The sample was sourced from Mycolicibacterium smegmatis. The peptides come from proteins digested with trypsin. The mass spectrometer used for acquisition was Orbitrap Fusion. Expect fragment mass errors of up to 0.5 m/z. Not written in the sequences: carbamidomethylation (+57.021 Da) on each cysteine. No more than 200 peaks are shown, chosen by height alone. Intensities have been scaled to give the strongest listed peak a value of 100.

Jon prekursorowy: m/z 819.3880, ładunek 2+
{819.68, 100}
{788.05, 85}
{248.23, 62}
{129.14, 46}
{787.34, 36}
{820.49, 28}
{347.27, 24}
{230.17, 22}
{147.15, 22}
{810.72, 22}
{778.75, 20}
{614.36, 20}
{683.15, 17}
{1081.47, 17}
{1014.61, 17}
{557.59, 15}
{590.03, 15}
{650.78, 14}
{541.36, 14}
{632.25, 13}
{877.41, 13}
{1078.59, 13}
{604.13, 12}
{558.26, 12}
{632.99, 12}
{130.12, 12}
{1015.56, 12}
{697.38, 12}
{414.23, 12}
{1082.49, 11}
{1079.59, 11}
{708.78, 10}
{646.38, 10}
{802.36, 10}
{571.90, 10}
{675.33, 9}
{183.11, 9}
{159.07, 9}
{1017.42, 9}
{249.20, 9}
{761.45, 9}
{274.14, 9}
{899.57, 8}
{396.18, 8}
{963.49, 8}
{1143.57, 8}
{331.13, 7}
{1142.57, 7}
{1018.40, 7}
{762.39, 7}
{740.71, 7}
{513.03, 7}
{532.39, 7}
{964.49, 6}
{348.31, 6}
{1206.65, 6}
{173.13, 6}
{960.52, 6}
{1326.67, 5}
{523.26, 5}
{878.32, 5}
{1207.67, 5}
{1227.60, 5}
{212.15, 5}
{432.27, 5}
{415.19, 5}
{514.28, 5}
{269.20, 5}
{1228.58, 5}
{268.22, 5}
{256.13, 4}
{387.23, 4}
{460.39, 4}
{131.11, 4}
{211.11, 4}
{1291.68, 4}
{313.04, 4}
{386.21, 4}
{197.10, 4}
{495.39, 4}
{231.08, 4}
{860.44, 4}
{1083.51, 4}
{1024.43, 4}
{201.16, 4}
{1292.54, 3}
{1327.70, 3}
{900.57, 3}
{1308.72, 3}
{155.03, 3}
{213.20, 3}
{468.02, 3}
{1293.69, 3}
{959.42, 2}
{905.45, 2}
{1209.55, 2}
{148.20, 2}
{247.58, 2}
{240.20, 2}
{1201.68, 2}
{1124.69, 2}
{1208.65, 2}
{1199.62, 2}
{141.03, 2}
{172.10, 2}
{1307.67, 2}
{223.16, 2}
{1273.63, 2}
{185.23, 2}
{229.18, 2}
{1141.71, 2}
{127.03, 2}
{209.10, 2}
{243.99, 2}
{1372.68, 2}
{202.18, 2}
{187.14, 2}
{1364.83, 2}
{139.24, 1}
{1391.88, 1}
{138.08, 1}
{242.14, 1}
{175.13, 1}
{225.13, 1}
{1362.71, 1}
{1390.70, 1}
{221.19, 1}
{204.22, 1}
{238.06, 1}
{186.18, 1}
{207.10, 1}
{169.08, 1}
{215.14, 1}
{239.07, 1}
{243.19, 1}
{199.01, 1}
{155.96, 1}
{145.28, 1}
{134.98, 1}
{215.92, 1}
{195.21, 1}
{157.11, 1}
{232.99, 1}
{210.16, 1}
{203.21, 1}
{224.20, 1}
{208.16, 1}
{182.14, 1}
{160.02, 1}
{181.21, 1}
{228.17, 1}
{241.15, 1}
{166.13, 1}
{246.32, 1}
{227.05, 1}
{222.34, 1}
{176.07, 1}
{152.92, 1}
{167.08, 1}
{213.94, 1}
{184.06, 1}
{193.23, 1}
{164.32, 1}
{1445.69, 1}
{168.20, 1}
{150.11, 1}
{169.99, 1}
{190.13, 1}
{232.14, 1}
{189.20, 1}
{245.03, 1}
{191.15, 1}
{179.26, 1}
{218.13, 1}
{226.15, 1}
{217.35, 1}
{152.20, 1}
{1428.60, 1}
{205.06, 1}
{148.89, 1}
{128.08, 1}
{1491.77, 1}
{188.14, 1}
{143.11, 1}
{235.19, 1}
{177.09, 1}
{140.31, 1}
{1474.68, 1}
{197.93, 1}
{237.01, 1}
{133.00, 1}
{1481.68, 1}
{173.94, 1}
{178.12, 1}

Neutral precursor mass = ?
The calculation (m/z − 1.00728) × 2 returns 1636.761 Da.

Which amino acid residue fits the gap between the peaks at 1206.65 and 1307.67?
The step is 101.02; threonine (T) has residue mass 101.05 and matches it.

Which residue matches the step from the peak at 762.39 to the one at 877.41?
The gap is 115.02, which matches aspartate (D), residue mass 115.03.

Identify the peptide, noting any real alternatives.
TGDGTKDSDM(ox)GPLVTK
Probability: 0.99
Other contenders: none

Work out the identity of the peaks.
- y1, 147.15
- y2, 248.23
- y3, 347.27
- y4, 460.39
- y6, 614.36
- y7, 761.45
- y9, 963.49
- y10, 1078.59
- y11, 1206.65
- y11^2+, 604.13
- y12, 1307.67
- y13^2+, 683.15
- b2, 159.07
- b3, 274.14
- b4, 331.13
- b5, 432.27
- b7, 675.33
- b8, 762.39
- b9, 877.41
- b10, 1024.43
- b11, 1081.47
- b11^2+, 541.36
- b12^2+, 590.03
- b13, 1291.68
- b13^2+, 646.38
- y1-18, 129.14
- y2-18, 230.17
- b2-18, 141.03
- b3-18, 256.13
- b5-18, 414.23
- b9-17, 860.44
- b13-18, 1273.63
- a6, 532.39
- precursor-18^2+, 810.72
- b9 isotope, 878.32
- y10 isotope, 1079.59
- b11 isotope, 1082.49
- y11 isotope, 1207.67
- b13 isotope, 1292.54

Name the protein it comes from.
methylmalonate-semialdehyde dehydrogenase (CoA acylating) (MSMEI_2387, I7FBH2), residues 311 to 326.

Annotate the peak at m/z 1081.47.
The peak at m/z 1081.47 is the ion b11, which here means the first 11 residues (TGDGTKDSDMG), charge 1+.

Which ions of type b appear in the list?
b2, b3, b4, b5, b7, b8, b9, b10, b11, b12 and b13.

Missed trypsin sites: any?
Yes; the enzyme missed 1, after K6.